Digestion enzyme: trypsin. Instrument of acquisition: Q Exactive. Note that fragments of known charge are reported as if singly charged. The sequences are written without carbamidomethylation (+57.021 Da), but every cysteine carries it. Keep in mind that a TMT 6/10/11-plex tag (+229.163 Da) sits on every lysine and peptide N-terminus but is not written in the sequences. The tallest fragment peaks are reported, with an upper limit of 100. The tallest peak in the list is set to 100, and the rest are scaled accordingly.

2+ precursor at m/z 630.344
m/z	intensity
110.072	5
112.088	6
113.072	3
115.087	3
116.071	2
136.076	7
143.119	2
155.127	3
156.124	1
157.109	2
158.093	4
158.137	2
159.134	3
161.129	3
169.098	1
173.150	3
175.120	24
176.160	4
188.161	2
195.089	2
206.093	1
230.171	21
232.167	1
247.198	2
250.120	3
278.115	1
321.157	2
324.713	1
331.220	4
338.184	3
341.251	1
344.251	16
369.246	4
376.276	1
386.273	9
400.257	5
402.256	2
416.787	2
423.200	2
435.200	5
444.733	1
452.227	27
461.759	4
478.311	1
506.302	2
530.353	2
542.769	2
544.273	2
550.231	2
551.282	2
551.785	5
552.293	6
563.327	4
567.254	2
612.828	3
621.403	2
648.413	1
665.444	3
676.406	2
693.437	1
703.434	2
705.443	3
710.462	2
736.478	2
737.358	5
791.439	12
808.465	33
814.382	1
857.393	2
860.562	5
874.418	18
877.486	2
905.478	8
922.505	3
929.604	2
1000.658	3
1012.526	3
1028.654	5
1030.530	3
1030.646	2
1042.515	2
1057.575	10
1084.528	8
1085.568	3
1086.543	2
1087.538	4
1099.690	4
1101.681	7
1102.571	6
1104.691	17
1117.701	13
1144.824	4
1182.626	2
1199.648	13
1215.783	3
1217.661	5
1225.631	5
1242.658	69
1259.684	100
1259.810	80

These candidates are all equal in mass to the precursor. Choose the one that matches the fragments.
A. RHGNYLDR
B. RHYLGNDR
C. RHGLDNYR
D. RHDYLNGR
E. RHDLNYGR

C. Totals of matched b and y ions: 5 for A, 5 for B, 12 for C, 5 for D and 5 for E.

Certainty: very high, 99%
Explained peaks:
m/z 110.072: H immonium
m/z 112.088: R-NH3 immonium
m/z 136.076: Y immonium
m/z 157.109: y1-H2O
m/z 158.093: y1-NH3
m/z 175.120: y1
m/z 230.171: intact tag
m/z 321.157: y2-NH3
m/z 338.184: y2
m/z 386.273: b1
m/z 423.200: internal-HGLD
m/z 435.200: y3-NH3
m/z 452.227: y3
m/z 461.759: b6^2
m/z 506.302: b2-NH3
m/z 550.231: y4-NH3
m/z 563.327: b3-NH3
m/z 567.254: y4
m/z 665.444: a4
m/z 676.406: b4-NH3
m/z 693.437: b4
m/z 737.358: y6
m/z 791.439: b5-NH3
m/z 808.465: b5
m/z 857.393: y7-NH3
m/z 874.418: y7
m/z 905.478: b6-NH3
m/z 922.505: b6
m/z 1057.575: a7
m/z 1085.568: b7
m/z 1259.684: precursor